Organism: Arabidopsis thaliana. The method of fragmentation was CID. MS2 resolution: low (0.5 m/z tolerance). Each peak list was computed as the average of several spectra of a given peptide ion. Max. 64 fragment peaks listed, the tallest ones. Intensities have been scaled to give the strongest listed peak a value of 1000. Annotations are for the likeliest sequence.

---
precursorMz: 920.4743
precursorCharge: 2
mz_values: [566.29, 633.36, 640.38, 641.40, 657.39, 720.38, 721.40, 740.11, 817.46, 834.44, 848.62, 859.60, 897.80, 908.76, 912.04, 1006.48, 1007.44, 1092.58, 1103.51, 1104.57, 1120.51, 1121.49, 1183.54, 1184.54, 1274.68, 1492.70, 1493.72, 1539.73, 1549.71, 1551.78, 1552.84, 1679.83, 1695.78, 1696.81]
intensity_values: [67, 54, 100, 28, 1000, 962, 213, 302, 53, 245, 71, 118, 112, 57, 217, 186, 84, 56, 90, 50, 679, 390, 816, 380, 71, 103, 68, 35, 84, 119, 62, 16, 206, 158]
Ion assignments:
566.29 → y4
720.38 → y6 +PG
834.44 → y7 +N
1183.54 → y9 +WY
1539.73 → y12 +LQD
657.39 → b4
1006.48 → b6 +WY
1120.51 → b7 +N
1274.68 → b9 +PG
1492.70 → b11 +SM
1549.71 → b12 +G
817.46 → y7-NH3
640.38 → b4-NH3
1103.51 → b7-NH3
1092.58 → a7
641.40 → b4-NH3 isotope
721.40 → y6 isotope
1007.44 → b6 isotope
1104.57 → b7-NH3 isotope
1121.49 → b7 isotope
1184.54 → y9 isotope
1493.72 → b11 isotope
ID: (itraq4)-RLQDWYNPGSMGK(itraq4) (confident)
Theoretical neutral mass: 1838.9341 Da; Intensity explained: 79%; Bonds covered: 7 of 12